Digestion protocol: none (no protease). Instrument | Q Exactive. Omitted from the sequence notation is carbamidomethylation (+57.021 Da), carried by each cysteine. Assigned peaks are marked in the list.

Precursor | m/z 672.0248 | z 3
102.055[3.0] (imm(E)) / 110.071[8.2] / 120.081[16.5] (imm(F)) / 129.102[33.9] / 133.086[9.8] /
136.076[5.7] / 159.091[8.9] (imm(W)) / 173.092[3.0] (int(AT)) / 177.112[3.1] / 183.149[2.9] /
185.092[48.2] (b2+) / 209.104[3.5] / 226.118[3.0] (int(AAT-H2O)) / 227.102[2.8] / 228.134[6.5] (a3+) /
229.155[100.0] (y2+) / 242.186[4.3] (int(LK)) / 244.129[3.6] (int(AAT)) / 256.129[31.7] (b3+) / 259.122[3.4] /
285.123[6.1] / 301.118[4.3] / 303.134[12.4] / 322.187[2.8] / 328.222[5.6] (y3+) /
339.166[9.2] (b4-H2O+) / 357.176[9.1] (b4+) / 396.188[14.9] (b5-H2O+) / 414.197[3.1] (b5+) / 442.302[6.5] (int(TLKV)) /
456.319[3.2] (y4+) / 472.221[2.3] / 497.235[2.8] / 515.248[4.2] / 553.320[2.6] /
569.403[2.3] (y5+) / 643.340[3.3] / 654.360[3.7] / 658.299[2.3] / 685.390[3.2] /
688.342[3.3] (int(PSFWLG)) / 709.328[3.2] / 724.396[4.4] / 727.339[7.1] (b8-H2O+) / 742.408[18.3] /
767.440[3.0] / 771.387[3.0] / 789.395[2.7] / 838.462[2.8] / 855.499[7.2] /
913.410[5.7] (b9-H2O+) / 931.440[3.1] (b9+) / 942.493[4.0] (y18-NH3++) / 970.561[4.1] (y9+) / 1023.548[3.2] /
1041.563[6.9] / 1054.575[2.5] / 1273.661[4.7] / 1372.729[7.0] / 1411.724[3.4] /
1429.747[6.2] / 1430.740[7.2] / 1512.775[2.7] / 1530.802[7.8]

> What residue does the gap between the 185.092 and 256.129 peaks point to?
The residue mass of alanine (A) is 71.037, which matches the gap of 71.037.

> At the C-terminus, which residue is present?
That is leucine or isoleucine (L/I).

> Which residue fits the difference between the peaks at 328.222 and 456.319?
The spacing of 128.097 matches lysine (K), whose residue mass is 128.095.

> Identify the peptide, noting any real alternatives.
[+42.0106]-AAATGPSFWLGNETLKVPL
Probability: 99%

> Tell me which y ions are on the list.
y2, y3, y4, y5 and y9.